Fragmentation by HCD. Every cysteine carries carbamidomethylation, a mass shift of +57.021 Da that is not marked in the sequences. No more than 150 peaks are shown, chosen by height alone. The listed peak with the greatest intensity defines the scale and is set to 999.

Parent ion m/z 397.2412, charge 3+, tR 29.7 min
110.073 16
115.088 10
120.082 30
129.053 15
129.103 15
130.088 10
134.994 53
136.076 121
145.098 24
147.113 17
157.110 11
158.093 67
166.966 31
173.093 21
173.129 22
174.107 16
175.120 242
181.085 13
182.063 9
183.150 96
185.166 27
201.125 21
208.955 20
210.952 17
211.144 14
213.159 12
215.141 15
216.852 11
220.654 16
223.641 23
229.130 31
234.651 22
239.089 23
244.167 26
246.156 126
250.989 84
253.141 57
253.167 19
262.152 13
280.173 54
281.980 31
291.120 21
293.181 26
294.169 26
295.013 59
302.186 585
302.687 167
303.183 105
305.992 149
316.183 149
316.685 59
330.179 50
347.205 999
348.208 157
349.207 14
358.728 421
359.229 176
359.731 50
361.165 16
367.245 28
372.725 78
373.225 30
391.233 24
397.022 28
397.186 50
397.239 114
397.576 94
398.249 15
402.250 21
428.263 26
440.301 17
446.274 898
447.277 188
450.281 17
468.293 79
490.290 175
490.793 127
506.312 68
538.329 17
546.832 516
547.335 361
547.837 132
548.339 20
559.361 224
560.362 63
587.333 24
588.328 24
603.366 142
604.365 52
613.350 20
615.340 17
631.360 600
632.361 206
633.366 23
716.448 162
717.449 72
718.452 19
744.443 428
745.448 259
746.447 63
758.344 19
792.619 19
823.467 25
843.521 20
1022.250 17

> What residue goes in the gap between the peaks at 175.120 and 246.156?
The step is 71.036; alanine (A) has residue mass 71.037 and matches it.

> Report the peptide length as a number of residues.
10 residues.

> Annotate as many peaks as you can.
136.08 = Imm-Y | 145.10 = internal-TA-CO | 157.11 = y1-H2O | 158.09 = y1-NH3 | 173.09 = internal-TA | 173.13 = internal-VT-CO | 174.11 = y3 2+ | 175.12 = y1 | 183.15 = a2 | 185.17 = internal-LV-CO | 201.13 = internal-VT | 211.14 = b2 | 213.16 = internal-LV | 223.64 = y4 2+ | 229.13 = y2-NH3 | 234.65 = b4 2+ | 246.16 = y2 | 316.18 = b5 2+ | 316.69 = b5 2+ iso1 | 330.18 = y3-NH3 | 347.21 = y3 | 348.21 = y3 iso1 | 367.25 = b3 | 372.73 = b6 2+ | 373.23 = b6 2+ iso1 | 391.23 = precursor-H2O 3+ | 397.24 = precursor 3+ | 397.58 = precursor 3+ iso1 | 428.26 = y4-H2O | 440.30 = a4 | 446.27 = y4 | 447.28 = y4 iso1 | 450.28 = b4-H2O | 468.29 = b4 | 490.29 = y8 2+ | 490.79 = y8 2+ iso1 | 546.83 = y9 2+ | 547.34 = y9 2+ iso1 | 547.84 = y9 2+ iso2 | 548.34 = y9 2+ iso3 | 559.36 = y5 | 560.36 = y5 iso1 | 603.37 = a5 | 604.37 = a5 iso1 | 613.35 = b5-H2O | 631.36 = b5 | 632.36 = b5 iso1 | 633.37 = b5 iso2 | 716.45 = a6 | 717.45 = a6 iso1 | 718.45 = a6 iso2 | 744.44 = b6 | 745.45 = b6 iso1 | 746.45 = b6 iso2 | 823.47 = y7 | 843.52 = b7

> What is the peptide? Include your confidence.
PIRTYLVTAR (almost certain, 99%)

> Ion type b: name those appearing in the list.
b2, b3, b4, b5, b6 and b7.